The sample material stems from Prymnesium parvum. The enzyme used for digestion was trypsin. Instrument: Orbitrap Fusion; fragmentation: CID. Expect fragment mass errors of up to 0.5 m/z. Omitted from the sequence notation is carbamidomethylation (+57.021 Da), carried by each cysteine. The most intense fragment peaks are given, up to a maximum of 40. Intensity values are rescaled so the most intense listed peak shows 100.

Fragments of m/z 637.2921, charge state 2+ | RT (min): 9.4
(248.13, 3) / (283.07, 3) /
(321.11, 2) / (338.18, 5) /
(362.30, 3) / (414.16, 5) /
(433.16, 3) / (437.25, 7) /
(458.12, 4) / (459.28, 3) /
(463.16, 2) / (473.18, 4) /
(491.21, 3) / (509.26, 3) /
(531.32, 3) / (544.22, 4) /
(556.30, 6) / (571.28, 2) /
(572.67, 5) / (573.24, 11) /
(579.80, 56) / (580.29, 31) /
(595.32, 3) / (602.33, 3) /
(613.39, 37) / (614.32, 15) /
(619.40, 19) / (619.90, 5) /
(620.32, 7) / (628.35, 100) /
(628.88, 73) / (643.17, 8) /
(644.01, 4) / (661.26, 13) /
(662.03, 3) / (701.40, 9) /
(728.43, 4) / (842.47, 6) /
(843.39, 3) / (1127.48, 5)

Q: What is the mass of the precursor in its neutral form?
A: Computed: 1272.570 Da. Method: (m/z − 1.00728) × 2.

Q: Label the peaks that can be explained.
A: 362.30 -> y3 +SKK, 459.28 -> y4 +P, 556.30 -> y5 +P, 613.39 -> y6 +G, 728.43 -> y7 +D, 842.47 -> y8 +N, 544.22 -> y11++ +GGM, 573.24 -> y12++ +G, 661.26 -> b7, 1127.48 -> b12, 595.32 -> y6-H2O, 283.07 -> b4-H2O, 414.16 -> b5-H2O, 643.17 -> b7-H2O, 628.35 -> prec-H2O++, 614.32 -> y6 isotope, 644.01 -> b7-H2O isotope, 843.39 -> y8 isotope

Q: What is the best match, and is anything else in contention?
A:
  EGGGMNDGPPSKK - confident, 99%